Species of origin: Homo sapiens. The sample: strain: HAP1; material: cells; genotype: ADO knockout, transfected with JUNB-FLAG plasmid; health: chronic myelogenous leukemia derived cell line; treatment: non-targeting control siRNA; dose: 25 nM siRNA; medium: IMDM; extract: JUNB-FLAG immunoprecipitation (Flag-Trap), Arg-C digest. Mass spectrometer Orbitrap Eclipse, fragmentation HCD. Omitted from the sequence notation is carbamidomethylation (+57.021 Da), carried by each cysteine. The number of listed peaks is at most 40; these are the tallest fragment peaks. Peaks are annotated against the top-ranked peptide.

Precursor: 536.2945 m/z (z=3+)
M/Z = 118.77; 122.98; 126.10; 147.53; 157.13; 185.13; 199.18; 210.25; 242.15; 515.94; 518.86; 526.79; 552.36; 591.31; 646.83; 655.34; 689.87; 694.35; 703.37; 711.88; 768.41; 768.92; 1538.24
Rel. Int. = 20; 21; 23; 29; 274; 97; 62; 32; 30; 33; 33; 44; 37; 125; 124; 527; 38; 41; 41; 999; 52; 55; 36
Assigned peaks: y11^2+ = 711.88, y10^2+ = 655.34, a2 = 157.13, y9^2+ = 591.31, y10-17^2+ = 646.83, b2 = 185.13, y12^2+ = 768.41, y8^2+ = 526.79, y11-17^2+ = 703.37, internal LQ = 242.15
Possible peptides:
- ALLQEQFRREGFL: 90%
Modified residues: none
Intensity explained: 83%
Backbone bonds with an ion: 5 of 12
Residues whose order the peaks leave open: Q6-L13